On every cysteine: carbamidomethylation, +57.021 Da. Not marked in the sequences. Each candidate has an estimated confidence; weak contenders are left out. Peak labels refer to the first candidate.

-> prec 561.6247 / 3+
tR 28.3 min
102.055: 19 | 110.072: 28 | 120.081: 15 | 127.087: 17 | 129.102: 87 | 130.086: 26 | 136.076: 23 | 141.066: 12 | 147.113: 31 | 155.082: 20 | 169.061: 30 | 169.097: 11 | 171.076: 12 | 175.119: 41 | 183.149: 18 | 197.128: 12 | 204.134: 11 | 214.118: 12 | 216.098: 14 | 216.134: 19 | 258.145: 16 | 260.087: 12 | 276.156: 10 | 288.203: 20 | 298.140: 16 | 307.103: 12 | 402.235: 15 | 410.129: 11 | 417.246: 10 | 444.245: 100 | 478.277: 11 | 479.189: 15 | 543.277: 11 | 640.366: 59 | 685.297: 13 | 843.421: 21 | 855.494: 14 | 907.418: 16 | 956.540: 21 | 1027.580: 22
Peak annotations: 102.055 [a1]; 129.102 [y1-H2O]; 130.086 [y1-NH3]; 147.113 [y1]; 169.061 [b2-H2O]; 258.145 [y2-H2O]; 260.087 [int GSD]; 276.156 [y2]; 298.140 [int PAE]; 444.245 [y4]; 640.366 [y6]; 855.494 [y8]; 956.540 [y9]; 1027.580 [y10]
Best candidate: EGSDGPLATSKPVPAEK
Est. probability: 90%
Modifications: none
Monoisotopic mass: 1681.8523 Da
Error: -0.0 ppm
Explained intensity: 52%
Bond coverage: 7 of 16
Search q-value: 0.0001
Order not shown by the fragments: E1-L7, S10-K11, P12-V13, P14-A15

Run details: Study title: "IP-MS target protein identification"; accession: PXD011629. Experimental condition: material: SDS-PAGE gel band of immunoprecipitate; treatment: immunoprecipitation with monoclonal antibody; extract: antibody pull-down, in-gel digest. The protein sample was treated with trypsin for digestion. Peptide fragmentation: HCD.